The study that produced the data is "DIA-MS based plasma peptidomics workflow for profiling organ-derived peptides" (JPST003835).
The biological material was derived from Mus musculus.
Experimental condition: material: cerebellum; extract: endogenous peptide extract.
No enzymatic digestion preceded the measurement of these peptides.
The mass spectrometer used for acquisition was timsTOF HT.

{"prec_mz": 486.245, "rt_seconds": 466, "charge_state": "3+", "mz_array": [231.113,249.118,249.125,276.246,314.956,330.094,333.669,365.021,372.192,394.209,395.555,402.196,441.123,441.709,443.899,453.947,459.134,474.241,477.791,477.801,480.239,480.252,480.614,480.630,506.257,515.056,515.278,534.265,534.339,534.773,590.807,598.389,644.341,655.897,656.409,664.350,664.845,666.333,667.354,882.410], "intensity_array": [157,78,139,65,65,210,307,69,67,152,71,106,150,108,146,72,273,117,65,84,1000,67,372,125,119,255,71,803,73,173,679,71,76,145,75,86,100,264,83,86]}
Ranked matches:
1) EFLGKSEPERQH 90%
Mods: none | Elemental formula: C63H97N19O21 | Calculated mass: 1455.7106 Da | Cleavages seen: 5 of 11 | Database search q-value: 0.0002 | Organism: Mus musculus
Peak identities: 666.333 = y5, 333.669 = y5^2+, 882.410 = y7 +SE, 441.709 = y7^2+, 534.265 = y9^2+ +GK, 590.807 = y10^2+ +L, 394.209 = y10^3+, 664.350 = y11^2+ +F, 372.192 = b3-H2O, 644.341 = b6-H2O, 249.125 = a2, 480.239 = precursor-H2O^3+, 402.196 = internal GKSE